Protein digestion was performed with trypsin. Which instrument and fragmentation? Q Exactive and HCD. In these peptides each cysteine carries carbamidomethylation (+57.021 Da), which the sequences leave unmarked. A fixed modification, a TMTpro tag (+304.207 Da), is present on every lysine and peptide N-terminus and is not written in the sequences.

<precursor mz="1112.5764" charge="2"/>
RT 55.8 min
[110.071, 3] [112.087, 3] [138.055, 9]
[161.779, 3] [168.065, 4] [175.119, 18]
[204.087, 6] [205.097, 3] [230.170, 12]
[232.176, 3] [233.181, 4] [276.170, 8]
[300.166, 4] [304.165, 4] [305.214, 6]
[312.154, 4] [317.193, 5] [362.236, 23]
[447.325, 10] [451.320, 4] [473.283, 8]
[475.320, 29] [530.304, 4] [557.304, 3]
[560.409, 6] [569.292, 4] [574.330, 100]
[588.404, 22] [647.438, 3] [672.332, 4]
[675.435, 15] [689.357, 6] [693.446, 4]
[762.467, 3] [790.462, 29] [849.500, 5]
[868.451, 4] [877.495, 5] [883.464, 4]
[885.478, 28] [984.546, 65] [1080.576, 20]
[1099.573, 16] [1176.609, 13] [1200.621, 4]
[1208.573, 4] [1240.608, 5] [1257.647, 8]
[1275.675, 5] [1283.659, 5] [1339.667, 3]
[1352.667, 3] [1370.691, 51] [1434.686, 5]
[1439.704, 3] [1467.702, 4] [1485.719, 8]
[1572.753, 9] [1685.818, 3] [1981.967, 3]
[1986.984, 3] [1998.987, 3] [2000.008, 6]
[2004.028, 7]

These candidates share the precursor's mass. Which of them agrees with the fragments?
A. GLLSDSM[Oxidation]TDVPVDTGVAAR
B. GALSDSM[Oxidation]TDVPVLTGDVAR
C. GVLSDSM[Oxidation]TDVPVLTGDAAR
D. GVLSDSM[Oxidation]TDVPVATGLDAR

Option A: GLLSDSM[Oxidation]TDVPVDTGVAAR. Matched b and y ions: 18 for A, 2 for B, 4 for C and 3 for D.

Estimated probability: 99%
Annotation:
y(6): 574.33
y(10): 984.55
y(14)-CH4SO: 1370.69
b(5): 790.46
b(2): 475.32
y(9): 885.48
b(1): 362.24
b(3): 588.40
precursor-CH4SO++: 1080.58
y(1): 175.12
y(11): 1099.57
b(4): 675.44
b(9)-CH4SO: 1176.61
a(2): 447.33
y(16)-CH4SO: 1572.75
y(5): 473.28
y(15)-CH4SO: 1485.72
cleaved tag: 305.21
a(3): 560.41
y(7): 689.36
y(14): 1434.69
b(10)-CH4SO: 1275.68
a(6): 849.50
y(13)-CH4SO: 1283.66
b(6): 877.50
y(3): 317.19
b(9): 1240.61
y(12): 1200.62
int(DVP): 312.15
y(3)-NH3: 300.17
y(7)-NH3: 672.33
int(PVDTGV): 569.29
y(9)-NH3: 868.45
a(4): 647.44
immonium R-NH3: 112.09
a(5): 762.47
y(6)-NH3: 557.30
b(10): 1339.67